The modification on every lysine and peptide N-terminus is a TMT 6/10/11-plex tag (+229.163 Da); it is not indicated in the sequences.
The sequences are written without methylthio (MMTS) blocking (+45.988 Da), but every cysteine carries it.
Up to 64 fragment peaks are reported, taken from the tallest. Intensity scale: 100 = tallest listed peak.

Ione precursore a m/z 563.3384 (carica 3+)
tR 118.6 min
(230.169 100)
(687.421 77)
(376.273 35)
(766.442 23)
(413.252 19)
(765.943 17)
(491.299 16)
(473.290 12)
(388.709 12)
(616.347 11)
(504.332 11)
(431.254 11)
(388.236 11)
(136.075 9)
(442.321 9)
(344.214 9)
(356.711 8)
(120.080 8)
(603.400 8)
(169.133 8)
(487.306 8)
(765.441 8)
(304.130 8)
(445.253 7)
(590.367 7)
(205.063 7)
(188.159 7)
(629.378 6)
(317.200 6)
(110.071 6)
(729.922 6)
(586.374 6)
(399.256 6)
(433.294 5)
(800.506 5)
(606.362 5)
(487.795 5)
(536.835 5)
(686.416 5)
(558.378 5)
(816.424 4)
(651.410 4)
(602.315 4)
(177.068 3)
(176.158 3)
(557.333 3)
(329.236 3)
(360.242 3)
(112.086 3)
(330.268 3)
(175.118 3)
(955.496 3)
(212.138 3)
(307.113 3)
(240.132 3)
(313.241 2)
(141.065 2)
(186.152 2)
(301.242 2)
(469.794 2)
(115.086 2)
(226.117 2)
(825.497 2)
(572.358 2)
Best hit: SAVEAERLVAGK
Reliability: almost certain
Mods: only the fixed ones
Formula: C68[13C]8H132N18[15N]2O22
Explained intensity: 37%
Matched peaks: 112.086 imm(R-NH3); 230.169 tag ion; 317.200 b1; 360.242 a2; 376.273 y1; 388.236 b2; 433.294 y2; 487.306 b3; 504.332 y3; 536.835 y8++; 557.333 precursor-H2O+++; 586.374 y4-NH3; 603.400 y4; 616.347 b4; 816.424 b6; 955.496 b7-NH3

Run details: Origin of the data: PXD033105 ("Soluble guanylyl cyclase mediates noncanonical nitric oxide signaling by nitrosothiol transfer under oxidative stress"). Species in the dataset: Mus musculus and Rattus norvegicus. The proteins had been digested by trypsin. Instrument of acquisition: Q Exactive HF.